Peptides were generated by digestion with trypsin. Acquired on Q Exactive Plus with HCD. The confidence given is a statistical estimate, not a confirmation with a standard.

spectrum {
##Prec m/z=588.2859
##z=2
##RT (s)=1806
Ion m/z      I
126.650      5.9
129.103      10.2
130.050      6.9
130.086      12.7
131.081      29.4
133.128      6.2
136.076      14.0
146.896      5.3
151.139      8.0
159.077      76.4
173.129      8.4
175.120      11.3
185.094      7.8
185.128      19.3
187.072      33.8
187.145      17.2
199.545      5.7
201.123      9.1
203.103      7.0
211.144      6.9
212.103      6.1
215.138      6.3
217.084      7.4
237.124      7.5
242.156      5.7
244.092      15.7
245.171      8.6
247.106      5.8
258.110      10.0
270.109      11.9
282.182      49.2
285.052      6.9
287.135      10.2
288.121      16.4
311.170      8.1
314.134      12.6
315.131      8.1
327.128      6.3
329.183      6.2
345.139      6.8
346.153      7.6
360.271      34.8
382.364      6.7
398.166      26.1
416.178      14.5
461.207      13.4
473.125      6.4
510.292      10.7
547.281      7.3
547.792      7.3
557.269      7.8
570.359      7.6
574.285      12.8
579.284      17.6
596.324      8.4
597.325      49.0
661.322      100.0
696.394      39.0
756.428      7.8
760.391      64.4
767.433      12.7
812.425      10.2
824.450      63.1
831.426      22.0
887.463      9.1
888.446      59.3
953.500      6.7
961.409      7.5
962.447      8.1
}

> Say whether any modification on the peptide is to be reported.
Yes, the peptide bears oxidation on M9 and a heavy SILAC label on R11.

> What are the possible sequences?
TGEGAVSLM[Oxidation]ER[Label:13C(6)15N(4)] (firm)

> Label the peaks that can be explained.
y1 +R[Label:13C(6)15N(4)] at 185.128 | y3 +M[Oxidation]E at 461.207 | y4 +L at 574.285 | y5 +S at 661.322 | y6 +V at 760.391 | y7 +A at 831.426 | y8 +G at 888.446 | b2 +TG at 159.077 | b3 +E at 288.121 | b4 +G at 345.139 | b5 +A at 416.178 | y4-CH4SO at 510.292 | y4-NH3 at 557.269 | y5-CH4SO at 597.325 | y6-CH4SO at 696.394 | y7-CH4SO at 767.433 | y8-CH4SO at 824.450 | y9-CH4SO at 953.500 | b3-H2O at 270.109 | b4-H2O at 327.128 | b5-H2O at 398.166 | a2 at 131.081 | prec-H2O++ at 579.284 | int(SL-CO) at 173.129 | int(GE) at 187.072 | int(SL) at 201.123 | int(GEG) at 244.092 | int(EGA) at 258.110 | int(GEGA) at 315.131